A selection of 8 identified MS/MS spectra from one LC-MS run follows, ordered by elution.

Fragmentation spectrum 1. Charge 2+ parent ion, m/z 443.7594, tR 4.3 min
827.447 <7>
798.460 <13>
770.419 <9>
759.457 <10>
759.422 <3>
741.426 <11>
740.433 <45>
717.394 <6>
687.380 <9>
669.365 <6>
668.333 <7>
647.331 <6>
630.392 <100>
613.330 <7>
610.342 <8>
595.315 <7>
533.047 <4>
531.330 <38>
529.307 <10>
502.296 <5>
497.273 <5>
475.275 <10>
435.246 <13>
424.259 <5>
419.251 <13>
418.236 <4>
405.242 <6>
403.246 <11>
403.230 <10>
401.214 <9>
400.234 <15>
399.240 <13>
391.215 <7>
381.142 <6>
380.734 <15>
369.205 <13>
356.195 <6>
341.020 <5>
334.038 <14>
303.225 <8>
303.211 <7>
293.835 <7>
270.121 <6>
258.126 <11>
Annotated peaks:
  303.211 y2
  356.195 b4
  399.240 y7-H2O 2+
  400.234 y3-H2O
  401.214 y3-NH3
  418.236 y3
  435.246 p-NH3 2+
  531.330 y4
  630.392 y5
  740.433 y6-H2O
  741.426 y6-NH3
  798.460 y7-NH3
Peptide: AGQVIDRK
Estimated confidence: fairly confident

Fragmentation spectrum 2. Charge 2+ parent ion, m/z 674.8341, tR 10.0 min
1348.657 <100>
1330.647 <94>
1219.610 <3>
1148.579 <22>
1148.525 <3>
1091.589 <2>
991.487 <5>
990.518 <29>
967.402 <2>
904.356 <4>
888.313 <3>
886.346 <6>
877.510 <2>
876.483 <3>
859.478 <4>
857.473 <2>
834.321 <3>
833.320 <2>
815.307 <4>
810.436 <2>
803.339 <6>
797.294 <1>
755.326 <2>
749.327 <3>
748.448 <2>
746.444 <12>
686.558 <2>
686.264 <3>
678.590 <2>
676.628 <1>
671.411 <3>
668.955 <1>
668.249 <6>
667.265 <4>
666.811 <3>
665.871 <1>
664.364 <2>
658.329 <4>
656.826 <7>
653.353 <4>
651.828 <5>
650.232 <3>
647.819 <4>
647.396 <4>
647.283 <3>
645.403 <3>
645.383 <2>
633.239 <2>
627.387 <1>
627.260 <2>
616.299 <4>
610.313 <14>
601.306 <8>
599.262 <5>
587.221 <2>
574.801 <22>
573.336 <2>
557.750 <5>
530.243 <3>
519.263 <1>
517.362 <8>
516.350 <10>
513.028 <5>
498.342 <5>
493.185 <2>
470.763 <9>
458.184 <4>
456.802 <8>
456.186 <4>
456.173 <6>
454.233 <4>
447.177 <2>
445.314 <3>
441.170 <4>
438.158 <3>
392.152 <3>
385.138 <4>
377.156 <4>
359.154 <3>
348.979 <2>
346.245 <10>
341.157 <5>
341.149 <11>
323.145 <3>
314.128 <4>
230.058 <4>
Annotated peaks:
  341.149 b4-H2O
  346.245 y3
  359.154 b4
  445.314 y4
  456.173 b5-H2O
  516.350 y5
  574.801 y11 2+
  601.306 y12-H2O 2+
  610.313 y12 2+
  627.387 y6-H2O
  645.383 y6
  686.264 b7-H2O
  746.444 y7
  815.307 b8-H2O
  833.320 b8
  857.473 y8-H2O
  886.346 b9-H2O
  904.356 b9
  990.518 y9
  1148.579 y11
  1219.610 y12
  1348.657 p
Peptide: EAGTDETEAVAKK
Estimated confidence: confident

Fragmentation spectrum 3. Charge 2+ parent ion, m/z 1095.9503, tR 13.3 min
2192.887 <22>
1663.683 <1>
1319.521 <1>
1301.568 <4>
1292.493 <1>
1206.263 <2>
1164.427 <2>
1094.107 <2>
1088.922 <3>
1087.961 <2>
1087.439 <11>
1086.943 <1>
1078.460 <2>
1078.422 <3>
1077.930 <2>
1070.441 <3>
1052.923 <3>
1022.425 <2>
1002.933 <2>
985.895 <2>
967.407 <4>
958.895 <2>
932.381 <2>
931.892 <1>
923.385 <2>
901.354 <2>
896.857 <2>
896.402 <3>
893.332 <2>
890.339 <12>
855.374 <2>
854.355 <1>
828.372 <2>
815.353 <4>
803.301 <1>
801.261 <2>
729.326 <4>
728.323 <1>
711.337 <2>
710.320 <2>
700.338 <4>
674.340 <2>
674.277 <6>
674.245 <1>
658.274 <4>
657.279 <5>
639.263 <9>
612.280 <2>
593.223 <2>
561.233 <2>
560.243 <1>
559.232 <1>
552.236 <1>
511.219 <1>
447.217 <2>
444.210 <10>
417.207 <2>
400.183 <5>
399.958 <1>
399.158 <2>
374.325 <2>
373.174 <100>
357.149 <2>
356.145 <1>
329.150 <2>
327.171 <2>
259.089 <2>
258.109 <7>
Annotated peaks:
  258.109 b3
  259.089 y2-NH3
  329.150 b4
  356.145 y3-NH3
  373.174 y3
  400.183 b5
  444.210 y4
  511.219 b6-NH3
  559.232 y5
  639.263 b7-H2O
  657.279 b7
  710.320 b8-H2O
  728.323 b8
  803.301 y7
  815.353 b9
  854.355 b10-H2O
  890.339 y8
  901.354 b19-NH3 2+
  923.385 y18-NH3 2+
  931.892 y18 2+
  958.895 y19-NH3 2+
  967.407 y19 2+
  1002.933 y20 2+
  1022.425 b21 2+
  1086.943 p-H2O 2+
  1087.439 p-NH3 2+
  1301.568 b14
  1319.521 y12
  1663.683 y16
Peptide: DAAAAQEASGKDDASEDDAPQE
Estimated confidence: confident

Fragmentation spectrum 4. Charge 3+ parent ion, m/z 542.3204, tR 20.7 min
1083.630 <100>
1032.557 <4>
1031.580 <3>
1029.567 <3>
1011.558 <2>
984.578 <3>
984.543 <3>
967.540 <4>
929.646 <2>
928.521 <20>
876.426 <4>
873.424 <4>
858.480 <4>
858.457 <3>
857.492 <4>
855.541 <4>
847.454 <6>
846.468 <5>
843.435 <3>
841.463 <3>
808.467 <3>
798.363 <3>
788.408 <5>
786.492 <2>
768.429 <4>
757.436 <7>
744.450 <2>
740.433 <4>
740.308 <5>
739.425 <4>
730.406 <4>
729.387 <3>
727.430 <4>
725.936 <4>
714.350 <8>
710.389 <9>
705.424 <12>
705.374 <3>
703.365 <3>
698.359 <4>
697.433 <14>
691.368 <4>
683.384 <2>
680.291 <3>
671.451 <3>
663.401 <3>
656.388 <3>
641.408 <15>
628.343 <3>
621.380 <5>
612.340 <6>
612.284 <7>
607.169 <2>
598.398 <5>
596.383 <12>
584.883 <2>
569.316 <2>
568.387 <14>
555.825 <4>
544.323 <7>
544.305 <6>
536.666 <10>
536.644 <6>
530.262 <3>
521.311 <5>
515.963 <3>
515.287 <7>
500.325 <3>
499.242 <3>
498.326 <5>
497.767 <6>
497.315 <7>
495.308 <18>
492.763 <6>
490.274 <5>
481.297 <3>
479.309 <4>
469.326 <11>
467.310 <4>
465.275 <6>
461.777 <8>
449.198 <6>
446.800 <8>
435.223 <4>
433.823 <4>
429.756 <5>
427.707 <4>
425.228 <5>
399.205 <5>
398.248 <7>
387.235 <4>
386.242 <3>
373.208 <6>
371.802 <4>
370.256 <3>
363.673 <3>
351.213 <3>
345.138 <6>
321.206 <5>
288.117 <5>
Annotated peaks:
  288.117 int. ATD
  321.206 y6 2+
  370.256 a4
  373.208 int. VTAT
  386.242 y4
  398.248 b4
  469.326 a5
  479.309 b5-H2O
  497.315 b5
  515.287 y10 2+
  536.644 p-NH3 3+
  555.825 y11-H2O 2+
  596.383 b6
  641.408 y6
  697.433 b7
  725.936 y15-H2O 2+
  857.492 y8
  928.521 y9
  967.540 b10-NH3
  984.543 b10
  1011.558 y10-H2O
  1029.567 y10
  1083.630 b11
Peptide: RLGAVVTATDVRPAAK
Estimated confidence: confident

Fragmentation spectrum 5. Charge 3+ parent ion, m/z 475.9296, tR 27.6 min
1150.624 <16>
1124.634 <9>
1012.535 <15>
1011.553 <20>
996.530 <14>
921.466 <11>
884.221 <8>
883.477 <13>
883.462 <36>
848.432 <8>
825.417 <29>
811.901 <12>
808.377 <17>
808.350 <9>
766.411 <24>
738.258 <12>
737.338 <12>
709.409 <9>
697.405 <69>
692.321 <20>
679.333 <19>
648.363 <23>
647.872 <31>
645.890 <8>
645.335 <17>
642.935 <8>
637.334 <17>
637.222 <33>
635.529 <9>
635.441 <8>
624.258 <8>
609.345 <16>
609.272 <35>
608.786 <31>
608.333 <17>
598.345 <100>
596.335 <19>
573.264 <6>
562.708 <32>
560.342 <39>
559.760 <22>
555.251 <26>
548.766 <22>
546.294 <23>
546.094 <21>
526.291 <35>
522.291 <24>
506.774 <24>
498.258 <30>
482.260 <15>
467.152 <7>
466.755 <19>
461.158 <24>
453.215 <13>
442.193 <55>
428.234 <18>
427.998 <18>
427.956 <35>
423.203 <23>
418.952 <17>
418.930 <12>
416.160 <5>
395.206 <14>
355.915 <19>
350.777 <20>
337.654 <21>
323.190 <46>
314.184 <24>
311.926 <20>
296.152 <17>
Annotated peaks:
  560.342 y5
  598.345 y10 2+
  647.872 y11 2+
  697.405 y6
  848.432 b7-H2O
  883.477 y7
  1011.553 y8
  1124.634 y9
Peptide: MVALQWHGDLKK
Estimated confidence: fairly confident

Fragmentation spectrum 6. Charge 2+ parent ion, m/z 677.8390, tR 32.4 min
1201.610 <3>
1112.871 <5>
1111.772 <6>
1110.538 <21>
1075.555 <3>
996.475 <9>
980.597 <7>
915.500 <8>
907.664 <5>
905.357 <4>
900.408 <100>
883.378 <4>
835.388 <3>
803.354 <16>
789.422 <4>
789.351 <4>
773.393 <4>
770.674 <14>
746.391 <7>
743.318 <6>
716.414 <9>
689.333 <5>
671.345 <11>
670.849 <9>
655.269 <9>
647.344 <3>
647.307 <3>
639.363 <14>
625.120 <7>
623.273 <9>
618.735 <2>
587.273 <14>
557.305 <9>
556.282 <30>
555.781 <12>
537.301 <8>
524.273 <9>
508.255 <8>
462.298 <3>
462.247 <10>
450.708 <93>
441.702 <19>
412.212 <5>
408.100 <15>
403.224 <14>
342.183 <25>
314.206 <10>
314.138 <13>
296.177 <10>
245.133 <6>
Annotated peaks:
  245.133 b2
  314.138 int. PDT
  342.183 b3
  441.702 y8-H2O 2+
  450.708 y8 2+
  524.273 int. PLPDT
  555.781 y10 2+
  587.273 y5
  803.354 y7
  883.378 y8-NH3
  900.408 y8
  996.475 y9-NH3
  1110.538 y10
Peptide: LMPLPDTPEDAR
Estimated confidence: fairly confident

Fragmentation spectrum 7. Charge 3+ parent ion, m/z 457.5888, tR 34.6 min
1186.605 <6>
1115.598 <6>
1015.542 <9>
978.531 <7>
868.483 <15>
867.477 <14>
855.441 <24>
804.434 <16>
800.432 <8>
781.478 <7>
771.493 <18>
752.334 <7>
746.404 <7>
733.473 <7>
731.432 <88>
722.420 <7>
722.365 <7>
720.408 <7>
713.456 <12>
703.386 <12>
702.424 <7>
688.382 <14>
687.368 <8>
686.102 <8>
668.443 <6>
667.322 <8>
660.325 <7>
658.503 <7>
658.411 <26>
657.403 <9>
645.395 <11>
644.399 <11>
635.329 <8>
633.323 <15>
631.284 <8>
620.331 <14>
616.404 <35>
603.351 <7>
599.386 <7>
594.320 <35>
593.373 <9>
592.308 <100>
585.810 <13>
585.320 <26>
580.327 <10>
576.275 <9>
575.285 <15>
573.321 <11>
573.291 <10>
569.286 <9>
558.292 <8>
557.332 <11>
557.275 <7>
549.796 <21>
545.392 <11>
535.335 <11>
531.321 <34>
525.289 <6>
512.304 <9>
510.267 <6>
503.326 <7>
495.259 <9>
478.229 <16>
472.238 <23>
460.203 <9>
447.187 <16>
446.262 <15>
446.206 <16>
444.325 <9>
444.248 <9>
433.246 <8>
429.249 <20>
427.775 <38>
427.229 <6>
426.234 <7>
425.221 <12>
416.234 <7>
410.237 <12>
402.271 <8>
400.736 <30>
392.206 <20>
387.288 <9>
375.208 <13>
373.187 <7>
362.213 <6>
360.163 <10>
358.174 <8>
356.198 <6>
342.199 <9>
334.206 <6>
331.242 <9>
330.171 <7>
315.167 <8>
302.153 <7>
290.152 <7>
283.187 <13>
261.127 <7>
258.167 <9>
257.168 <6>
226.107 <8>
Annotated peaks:
  478.229 y4-NH3
  495.259 y4
  558.292 y9 2+
  575.285 y5-NH3
  592.308 y5
  620.331 y11-H2O 2+
  703.386 y6-NH3
  720.408 y6
  867.477 y7
  868.483 y7 isotope
  1115.598 y9
  1186.605 y10
Peptide: IAATFFKPSFNK
Estimated confidence: confident

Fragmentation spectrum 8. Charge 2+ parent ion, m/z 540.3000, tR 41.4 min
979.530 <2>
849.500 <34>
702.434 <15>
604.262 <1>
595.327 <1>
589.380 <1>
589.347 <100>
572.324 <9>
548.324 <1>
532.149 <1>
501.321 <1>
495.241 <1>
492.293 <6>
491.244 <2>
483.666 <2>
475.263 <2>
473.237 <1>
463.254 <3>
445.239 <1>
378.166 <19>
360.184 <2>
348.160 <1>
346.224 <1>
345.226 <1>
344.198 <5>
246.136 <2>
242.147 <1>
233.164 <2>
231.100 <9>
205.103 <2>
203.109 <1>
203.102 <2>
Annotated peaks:
  203.102 a2
  231.100 b2
  344.198 int. PFV
  345.226 y3
  378.166 b3
  463.254 a4
  473.237 b4-H2O
  475.263 y4-NH3
  491.244 b4
  492.293 y4
  572.324 y5-NH3
  589.347 y5
  702.434 y6
  849.500 y7
Peptide: TEFLPFVAR
Estimated confidence: confident

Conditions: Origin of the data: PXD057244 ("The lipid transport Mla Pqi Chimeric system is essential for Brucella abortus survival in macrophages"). Material from Brucella abortus was analysed. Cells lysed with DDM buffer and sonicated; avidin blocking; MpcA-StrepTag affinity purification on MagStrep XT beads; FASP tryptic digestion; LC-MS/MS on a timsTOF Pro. Recorded for this sample: material: cell lysate; extract: Strep-tag affinity pull-down of MpcA (MagStrep XT beads). enzyme=trypsin. Note that the instrument was timsTOF Pro.